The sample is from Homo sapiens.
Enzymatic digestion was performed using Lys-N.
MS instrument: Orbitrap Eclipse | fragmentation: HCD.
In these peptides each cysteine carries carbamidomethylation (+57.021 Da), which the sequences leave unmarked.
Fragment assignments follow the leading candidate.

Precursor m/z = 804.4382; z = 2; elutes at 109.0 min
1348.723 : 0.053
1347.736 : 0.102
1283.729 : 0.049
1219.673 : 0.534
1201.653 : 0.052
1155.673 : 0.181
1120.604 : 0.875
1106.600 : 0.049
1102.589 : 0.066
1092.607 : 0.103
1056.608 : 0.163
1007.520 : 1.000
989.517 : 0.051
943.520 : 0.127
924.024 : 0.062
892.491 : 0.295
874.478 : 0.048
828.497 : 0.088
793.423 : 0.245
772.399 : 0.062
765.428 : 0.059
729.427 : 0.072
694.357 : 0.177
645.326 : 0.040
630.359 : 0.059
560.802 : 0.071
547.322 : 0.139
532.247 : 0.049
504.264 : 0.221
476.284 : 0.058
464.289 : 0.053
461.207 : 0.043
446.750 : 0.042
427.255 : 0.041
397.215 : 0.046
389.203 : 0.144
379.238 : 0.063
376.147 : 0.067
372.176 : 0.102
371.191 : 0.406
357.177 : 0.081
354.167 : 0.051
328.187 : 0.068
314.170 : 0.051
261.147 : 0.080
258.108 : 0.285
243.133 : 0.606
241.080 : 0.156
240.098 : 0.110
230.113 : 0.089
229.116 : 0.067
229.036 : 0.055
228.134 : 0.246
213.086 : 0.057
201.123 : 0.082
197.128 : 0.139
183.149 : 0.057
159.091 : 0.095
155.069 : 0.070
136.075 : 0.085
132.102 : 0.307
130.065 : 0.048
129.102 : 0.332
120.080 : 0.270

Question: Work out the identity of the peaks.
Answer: {"120.080": "immonium F", "132.102": "y1", "201.123": "int DI-CO", "228.134": "int VQ", "229.116": "int DI", "230.113": "int QE-CO", "240.098": "int QE-H2O", "243.133": "y2-H2O", "258.108": "int QE", "261.147": "y2", "314.170": "int VVD", "328.187": "int VDI", "357.177": "int VQE", "371.191": "y3-H2O", "372.176": "y3-NH3", "389.203": "y3", "397.215": "b7^2", "427.255": "int VVDI", "446.750": "b8^2", "461.207": "int M[Oxidation]VVD", "476.284": "b4", "504.264": "b9^2", "547.322": "b5", "560.802": "b10^2", "630.359": "b6-CH4SO", "694.357": "b6", "729.427": "b7-CH4SO", "765.428": "a7", "793.423": "b7", "828.497": "b8-CH4SO", "874.478": "b8-H2O", "892.491": "b8", "943.520": "b9-CH4SO", "989.517": "b9-H2O", "1007.520": "b9", "1056.608": "b10-CH4SO", "1092.607": "a10", "1102.589": "b10-H2O", "1120.604": "b10", "1155.673": "b11-CH4SO", "1201.653": "b11-H2O", "1219.673": "b11", "1283.729": "b12-CH4SO", "1347.736": "b12"}

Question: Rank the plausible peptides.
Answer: KSFLAM[Oxidation]VVDIVQEL, firm

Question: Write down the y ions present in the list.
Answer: y1, y2 and y3.

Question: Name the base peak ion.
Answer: The ion b9 accounts for m/z 1007.520: the first 9 residues (KSFLAMVVD), charge 1+.